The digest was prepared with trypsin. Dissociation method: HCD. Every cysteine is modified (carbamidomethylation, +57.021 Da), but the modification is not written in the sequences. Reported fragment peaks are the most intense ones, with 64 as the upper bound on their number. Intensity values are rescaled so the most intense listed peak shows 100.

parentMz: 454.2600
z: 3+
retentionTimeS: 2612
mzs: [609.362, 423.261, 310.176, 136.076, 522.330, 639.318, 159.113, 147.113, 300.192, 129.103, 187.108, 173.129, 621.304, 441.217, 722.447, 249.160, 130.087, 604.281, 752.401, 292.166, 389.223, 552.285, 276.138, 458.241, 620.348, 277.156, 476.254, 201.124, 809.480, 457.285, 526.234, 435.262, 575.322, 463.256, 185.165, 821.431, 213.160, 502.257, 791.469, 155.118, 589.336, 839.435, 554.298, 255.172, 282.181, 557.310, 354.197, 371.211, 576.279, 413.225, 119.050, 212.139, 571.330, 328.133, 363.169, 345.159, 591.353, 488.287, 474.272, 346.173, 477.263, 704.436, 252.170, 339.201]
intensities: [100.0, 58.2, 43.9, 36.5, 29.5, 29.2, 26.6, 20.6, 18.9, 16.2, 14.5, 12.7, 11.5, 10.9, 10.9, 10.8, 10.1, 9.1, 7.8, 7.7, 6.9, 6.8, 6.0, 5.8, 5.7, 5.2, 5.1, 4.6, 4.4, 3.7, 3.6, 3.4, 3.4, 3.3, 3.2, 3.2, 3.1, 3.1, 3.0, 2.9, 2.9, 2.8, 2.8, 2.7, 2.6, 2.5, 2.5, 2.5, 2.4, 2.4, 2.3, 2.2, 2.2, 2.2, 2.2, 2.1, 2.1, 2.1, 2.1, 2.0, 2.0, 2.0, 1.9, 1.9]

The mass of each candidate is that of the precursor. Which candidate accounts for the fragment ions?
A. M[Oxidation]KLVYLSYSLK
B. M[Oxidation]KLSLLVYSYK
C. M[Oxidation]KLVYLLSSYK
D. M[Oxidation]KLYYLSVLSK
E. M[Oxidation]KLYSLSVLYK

It's E: M[Oxidation]KLYSLSVLYK.

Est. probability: 90%
Annotation: 129.103 [y1-H2O], 130.087 [y1-NH3], 136.076 [imm(Y)], 147.113 [y1], 159.113 [internal SV-CO], 173.129 [internal SL-CO], 185.165 [internal VL-CO], 187.108 [internal SV], 201.124 [internal SL], 212.139 [b2-CH4SO], 213.160 [internal VL], 249.160 [internal LY-CO], 276.138 [b2], 277.156 [internal LY], 282.181 [internal LSV-H2O], 292.166 [y2-H2O], 300.192 [internal LSV], 310.176 [y2], 371.211 [b3-H2O], 389.223 [b3], 423.261 [y3], 463.256 [internal SVLY], 488.287 [b4-CH4SO], 522.330 [y4], 552.285 [b4], 575.322 [b5-CH4SO], 591.353 [y5-H2O], 609.362 [y5], 621.304 [b5-H2O], 639.318 [b5], 704.436 [y6-H2O], 722.447 [y6], 752.401 [b6], 791.469 [y7-H2O], 809.480 [y7], 821.431 [b7-H2O], 839.435 [b7]